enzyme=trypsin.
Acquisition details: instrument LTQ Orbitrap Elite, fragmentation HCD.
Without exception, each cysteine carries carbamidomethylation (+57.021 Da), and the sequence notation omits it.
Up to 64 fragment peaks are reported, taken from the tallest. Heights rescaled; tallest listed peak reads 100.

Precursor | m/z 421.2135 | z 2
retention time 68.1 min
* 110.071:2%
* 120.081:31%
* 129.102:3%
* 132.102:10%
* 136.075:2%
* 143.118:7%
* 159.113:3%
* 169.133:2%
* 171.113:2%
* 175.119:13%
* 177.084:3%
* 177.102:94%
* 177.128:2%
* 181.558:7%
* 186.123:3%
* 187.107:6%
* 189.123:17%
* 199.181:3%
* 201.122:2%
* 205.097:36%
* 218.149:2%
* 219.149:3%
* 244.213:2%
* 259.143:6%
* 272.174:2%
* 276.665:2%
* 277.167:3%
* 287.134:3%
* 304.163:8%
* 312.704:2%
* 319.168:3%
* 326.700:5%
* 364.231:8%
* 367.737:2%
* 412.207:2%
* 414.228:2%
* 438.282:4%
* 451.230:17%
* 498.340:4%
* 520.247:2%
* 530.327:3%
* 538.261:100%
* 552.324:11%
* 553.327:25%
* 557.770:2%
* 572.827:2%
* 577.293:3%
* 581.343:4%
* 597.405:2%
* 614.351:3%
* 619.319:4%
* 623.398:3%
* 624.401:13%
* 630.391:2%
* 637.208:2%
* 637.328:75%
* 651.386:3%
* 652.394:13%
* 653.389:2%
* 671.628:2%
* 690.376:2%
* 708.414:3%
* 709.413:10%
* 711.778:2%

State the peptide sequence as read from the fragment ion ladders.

The precursor m/z of 421.2135 at charge 2+ translates to a neutral mass of 840.412 Da.

y series (read from the C-terminus; start 19.018, water plus a proton):
y1 175.119: +156.101 = R
y3 451.230: +276.111 = a gap that fits E + F (order open)
y 637.328: +186.098 = a gap that fits W, or S + V (order open)
Last y -> MH+ (whole peptide): 204.09 = a gap that fits F + G (order open)

In the b series, reading runs from the N-terminus and begins at a proton (1.007):
b2 205.097: +204.090 = a gap that fits F + G (order open)
b3 304.163: +99.066 = V
b5 538.261: +234.098 = a gap that fits A + Y, or F + S, or H + P (order open)
From: last b ion; to: whole peptide (MH+ - H2O); difference: 285.15 = a gap that fits E + R, or V + W (order open)

Across the two ladders, b 304.163 to the complement of y 451.230: 87.03 = S
Across the two ladders, b 538.261 to the complement of y 451.230: 147.06 = F
Across the two ladders, b 538.261 to the complement of y 175.119: 129.05 = E

The steps fix <gap 204.090>VSFER, where a mass stands for residues that they leave open.

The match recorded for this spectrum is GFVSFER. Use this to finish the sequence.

- GF: calculated 204.090, observed 204.090
The whole peptide comes to 840.413 Da, against 840.412 measured.

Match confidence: strong
Annotation:
538.261	b5
177.102	a2
637.328	y5
205.097	b2
120.081	imm. F
451.230	y3
175.119	y1
304.163	b3
187.107	int(VS)
619.319	y5-H2O
287.134	y2-NH3
159.113	int(VS-CO)
319.168	y5++
520.247	b5-H2O
412.207	precursor-H2O++